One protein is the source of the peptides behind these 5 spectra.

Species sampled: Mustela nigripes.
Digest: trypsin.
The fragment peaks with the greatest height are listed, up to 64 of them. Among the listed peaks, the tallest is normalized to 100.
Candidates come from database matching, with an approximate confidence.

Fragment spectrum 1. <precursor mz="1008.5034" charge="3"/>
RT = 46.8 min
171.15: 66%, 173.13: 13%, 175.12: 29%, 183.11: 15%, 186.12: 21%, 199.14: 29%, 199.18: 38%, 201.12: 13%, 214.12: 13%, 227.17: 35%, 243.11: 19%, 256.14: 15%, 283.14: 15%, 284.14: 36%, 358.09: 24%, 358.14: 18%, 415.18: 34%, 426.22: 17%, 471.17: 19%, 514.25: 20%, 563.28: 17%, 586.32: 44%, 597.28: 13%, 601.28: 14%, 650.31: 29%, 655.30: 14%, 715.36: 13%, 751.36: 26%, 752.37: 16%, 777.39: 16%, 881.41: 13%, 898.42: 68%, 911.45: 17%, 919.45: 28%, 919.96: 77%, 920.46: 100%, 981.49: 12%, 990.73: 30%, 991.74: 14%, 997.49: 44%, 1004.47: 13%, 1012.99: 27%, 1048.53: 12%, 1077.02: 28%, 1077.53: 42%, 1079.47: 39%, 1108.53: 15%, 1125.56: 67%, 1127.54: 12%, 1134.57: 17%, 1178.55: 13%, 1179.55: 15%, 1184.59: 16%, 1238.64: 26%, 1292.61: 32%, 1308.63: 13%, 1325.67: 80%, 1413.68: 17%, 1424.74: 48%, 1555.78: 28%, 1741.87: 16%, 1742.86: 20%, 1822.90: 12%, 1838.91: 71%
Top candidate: VVGGQDTTIGAWPWMVSLQVFTSHNHR [confident, 99%]
Labelled peaks:
- 171.15: a2+
- 173.13: internal SL-CO
- 175.12: y1+
- 183.11: internal SL-H2O
- 199.14: b2+
- 201.12: internal SL
- 214.12: internal VGG
- 243.11: internal GGQ
- 256.14: internal WP-CO
- 284.14: internal WP
- 358.14: internal GGQD
- 415.18: internal PWM
- 426.22: y3+
- 514.25: internal PWMV
- 563.28: y4+
- 601.28: internal PWMVS
- 650.31: y5+
- 751.36: y6+
- 881.41: y7-NH3+
- 898.42: y7+
- 911.45: b10-NH3+
- 919.96: y15++
- 920.46: y15++ isotope
- 981.49: b11-H2O+
- 997.49: y8+
- 1004.47: y16-NH3++
- 1012.99: y16++
- 1048.53: y17++
- 1077.02: y18++
- 1077.53: y18++ isotope
- 1108.53: y9-NH3+
- 1125.56: y9+
- 1238.64: y10+
- 1308.63: y11-NH3+
- 1325.67: y11+
- 1424.74: y12+
- 1555.78: y13+
- 1741.87: y14+
- 1742.86: y14+ isotope
- 1838.91: y15+

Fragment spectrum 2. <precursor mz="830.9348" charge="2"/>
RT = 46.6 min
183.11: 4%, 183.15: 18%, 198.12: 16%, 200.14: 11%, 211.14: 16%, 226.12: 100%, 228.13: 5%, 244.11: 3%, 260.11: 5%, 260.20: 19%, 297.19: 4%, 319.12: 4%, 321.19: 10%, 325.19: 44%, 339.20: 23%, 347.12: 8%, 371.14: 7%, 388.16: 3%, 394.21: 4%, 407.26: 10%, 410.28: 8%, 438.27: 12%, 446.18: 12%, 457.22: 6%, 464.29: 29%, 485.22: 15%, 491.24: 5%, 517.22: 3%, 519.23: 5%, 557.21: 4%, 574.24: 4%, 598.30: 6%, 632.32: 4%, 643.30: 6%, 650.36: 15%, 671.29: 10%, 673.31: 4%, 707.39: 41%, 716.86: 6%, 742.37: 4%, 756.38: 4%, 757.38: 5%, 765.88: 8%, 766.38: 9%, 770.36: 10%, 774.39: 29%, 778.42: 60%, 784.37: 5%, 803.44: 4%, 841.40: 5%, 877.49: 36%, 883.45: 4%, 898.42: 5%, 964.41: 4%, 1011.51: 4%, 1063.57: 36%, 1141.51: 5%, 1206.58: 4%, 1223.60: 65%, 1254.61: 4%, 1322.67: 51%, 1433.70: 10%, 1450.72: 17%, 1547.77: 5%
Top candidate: IPQVC(+57.02)WVAGWGFLK [confident, 99%]
Labelled peaks:
- 183.15: a2+
- 198.12: internal PQ-CO
- 200.14: internal QV-CO
- 211.14: b2+
- 226.12: internal PQ
- 228.13: internal QV
- 244.11: internal GW
- 260.11: internal VC(+57.02)
- 260.20: y2+
- 319.12: internal C(+57.02)W-CO
- 321.19: b3-H2O+
- 325.19: internal PQV
- 339.20: b3+
- 347.12: internal C(+57.02)W
- 388.16: internal QVC(+57.02)
- 407.26: y3+
- 410.28: a4+
- 438.27: b4+
- 446.18: internal VC(+57.02)W
- 464.29: y4+
- 485.22: internal PQVC(+57.02)
- 517.22: internal C(+57.02)WVA
- 598.30: b5+
- 650.36: y5+
- 671.29: internal PQVC(+57.02)W
- 707.39: y6+
- 756.38: a6+
- 765.88: y13-NH3++
- 766.38: y13-NH3++ isotope
- 770.36: internal PQVC(+57.02)WV
- 774.39: y13++
- 778.42: y7+
- 784.37: b6+
- 877.49: y8+
- 883.45: b7+
- 1011.51: b9+
- 1063.57: y9+
- 1206.58: y10-NH3+
- 1223.60: y10+
- 1254.61: b11+
- 1322.67: y11+
- 1433.70: y12-NH3+
- 1450.72: y12+
- 1547.77: y13+

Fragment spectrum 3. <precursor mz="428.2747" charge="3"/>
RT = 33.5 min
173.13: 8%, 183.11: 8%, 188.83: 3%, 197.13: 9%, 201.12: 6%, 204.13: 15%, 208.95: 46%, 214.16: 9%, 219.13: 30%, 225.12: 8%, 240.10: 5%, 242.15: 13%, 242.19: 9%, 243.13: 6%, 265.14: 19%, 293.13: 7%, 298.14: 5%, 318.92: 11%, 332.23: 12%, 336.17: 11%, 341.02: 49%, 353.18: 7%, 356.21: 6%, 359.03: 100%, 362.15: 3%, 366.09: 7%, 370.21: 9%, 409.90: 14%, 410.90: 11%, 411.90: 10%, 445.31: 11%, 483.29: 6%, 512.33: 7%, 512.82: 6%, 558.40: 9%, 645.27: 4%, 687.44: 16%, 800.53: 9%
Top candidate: LQQLIEILKGK [confident, 99%]
Labelled peaks:
- 204.13: y2+
- 214.16: a2+
- 225.12: b2-NH3+
- 242.15: b2+
- 332.23: y3+
- 353.18: b3-NH3+
- 370.21: b3+
- 445.31: y4+
- 483.29: b4+
- 512.33: y9-H2O++
- 512.82: y9-NH3++
- 558.40: y5+
- 687.44: y6+
- 800.53: y7+

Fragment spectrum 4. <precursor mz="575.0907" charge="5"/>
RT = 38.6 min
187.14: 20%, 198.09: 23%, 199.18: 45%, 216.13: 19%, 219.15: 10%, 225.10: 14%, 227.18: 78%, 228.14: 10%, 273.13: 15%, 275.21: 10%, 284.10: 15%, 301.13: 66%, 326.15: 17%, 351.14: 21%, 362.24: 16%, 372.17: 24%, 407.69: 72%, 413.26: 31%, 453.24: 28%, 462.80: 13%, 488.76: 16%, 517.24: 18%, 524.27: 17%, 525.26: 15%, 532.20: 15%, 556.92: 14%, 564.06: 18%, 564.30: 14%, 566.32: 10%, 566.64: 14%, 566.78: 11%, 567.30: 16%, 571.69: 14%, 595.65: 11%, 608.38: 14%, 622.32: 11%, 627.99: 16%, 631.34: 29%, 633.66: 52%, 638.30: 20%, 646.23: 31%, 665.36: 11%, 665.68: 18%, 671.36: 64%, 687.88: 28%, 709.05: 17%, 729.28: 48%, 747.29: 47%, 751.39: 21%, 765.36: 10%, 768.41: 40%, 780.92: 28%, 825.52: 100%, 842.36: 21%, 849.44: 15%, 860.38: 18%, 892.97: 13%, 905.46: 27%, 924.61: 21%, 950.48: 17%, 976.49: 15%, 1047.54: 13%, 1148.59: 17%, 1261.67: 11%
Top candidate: YHAC(+57.02)GGTLLNSHWLLTAAHC(+57.02)FVSKK [confident, 99%]
Labelled peaks:
- 199.18: internal LL-CO
- 216.13: internal SK
- 225.10: internal SH
- 227.18: internal LL
- 228.14: internal LN
- 273.13: a2+
- 275.21: y2+
- 301.13: b2+
- 362.24: y3+
- 372.17: b3+
- 453.24: y7++
- 488.76: y8++
- 524.27: y9++
- 532.20: b4+
- 566.64: y14+++
- 571.69: p-NH3^5
- 595.65: y15+++
- 608.38: y5+
- 631.34: y11++
- 633.66: y16+++
- 646.23: b6+
- 671.36: y17+++
- 687.88: y12++
- 709.05: y18+++
- 729.28: b7-H2O+
- 747.29: b7+
- 751.39: y6-NH3+
- 768.41: y6+
- 780.92: y13++
- 842.36: b8-H2O+
- 849.44: y14++
- 860.38: b8+
- 892.97: y15++
- 905.46: y7+
- 1047.54: y9+
- 1148.59: y10+
- 1261.67: y11+

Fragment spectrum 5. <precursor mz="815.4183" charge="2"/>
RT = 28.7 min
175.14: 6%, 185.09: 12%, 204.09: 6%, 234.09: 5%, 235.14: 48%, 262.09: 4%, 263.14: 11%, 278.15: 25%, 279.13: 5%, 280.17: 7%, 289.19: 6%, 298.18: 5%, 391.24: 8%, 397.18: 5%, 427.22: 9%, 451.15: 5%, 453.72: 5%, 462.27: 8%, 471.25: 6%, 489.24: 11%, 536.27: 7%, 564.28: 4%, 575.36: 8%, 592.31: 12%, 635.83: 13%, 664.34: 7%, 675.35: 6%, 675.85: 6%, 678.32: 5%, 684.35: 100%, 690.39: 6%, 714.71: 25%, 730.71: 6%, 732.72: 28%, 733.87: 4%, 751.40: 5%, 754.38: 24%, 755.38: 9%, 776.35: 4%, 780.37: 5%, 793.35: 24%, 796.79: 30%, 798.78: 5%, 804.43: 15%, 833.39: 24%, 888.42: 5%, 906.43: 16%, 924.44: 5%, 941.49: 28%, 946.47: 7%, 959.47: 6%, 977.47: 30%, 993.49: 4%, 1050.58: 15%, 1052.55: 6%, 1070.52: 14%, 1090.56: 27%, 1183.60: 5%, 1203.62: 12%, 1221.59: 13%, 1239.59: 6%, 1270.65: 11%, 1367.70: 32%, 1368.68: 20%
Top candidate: YVPSLEHNDIALMK [confident, 99%]
Labelled peaks:
- 185.09: internal PS
- 235.14: a2+
- 263.14: b2+
- 278.15: y2+
- 280.17: internal PSL-H2O
- 298.18: internal PSL
- 391.24: y3+
- 427.22: internal PSLE
- 462.27: y4+
- 471.25: y8++
- 575.36: y5+
- 592.31: y10++
- 635.83: y11++
- 675.35: y12-H2O++
- 675.85: y12-NH3++
- 678.32: internal PSLEHN
- 684.35: y12++
- 690.39: y6+
- 804.43: y7+
- 941.49: y8+
- 1070.52: y9+
- 1183.60: y10+
- 1221.59: b11-H2O+
- 1239.59: b11+
- 1270.65: y11+
- 1367.70: y12+

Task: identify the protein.
Acrosin (ACR, M3XRX2, Mustela putorius).

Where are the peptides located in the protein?
VVGGQDTTIGAWPWMVSLQVFTSHNHR (43-69), YHACGGTLLNSHWLLTAAHCFVSKK (71-95), YVPSLEHNDIALMK (135-148), IPQVCWVAGWGFLK (174-187), LQQLIEILKGK (380-390).

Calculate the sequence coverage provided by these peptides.
Residue count: 91 covered of 413 total (22%).